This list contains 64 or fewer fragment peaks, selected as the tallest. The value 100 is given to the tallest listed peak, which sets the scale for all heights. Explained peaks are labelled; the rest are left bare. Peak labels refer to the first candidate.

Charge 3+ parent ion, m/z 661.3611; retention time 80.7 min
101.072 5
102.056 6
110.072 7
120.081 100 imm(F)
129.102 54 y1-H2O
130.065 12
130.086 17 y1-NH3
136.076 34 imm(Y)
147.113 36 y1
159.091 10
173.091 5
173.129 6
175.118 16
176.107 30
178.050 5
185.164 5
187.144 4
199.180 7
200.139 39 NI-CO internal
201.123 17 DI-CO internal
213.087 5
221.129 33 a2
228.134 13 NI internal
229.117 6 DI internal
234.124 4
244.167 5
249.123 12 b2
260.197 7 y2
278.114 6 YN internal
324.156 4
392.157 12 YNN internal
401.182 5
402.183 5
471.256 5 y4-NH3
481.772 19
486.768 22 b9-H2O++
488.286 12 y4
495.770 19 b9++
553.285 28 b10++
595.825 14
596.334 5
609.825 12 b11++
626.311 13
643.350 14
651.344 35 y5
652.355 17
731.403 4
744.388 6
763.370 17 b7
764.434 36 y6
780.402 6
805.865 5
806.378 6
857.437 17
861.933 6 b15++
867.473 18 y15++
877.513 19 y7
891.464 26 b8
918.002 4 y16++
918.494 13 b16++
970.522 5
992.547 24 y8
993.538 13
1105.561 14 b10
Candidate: FTSVRGDKVDILYNNIK 99%
Modifications: none; Theoretical neutral mass: 1981.0633 Da; Order taken from the database: S3-D7

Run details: The sample originates from Homo sapiens. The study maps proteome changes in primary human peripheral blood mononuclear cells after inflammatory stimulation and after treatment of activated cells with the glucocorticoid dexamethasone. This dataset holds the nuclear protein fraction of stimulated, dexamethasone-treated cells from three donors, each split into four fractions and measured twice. Sample conditions: material: peripheral blood mononuclear cells; treatment: inflammatory stimulation plus dexamethasone; extract: nuclear proteins; method: Q Exactive LC-MS/MS. Protein cleavage by trypsin. MS/MS fragmentation: HCD.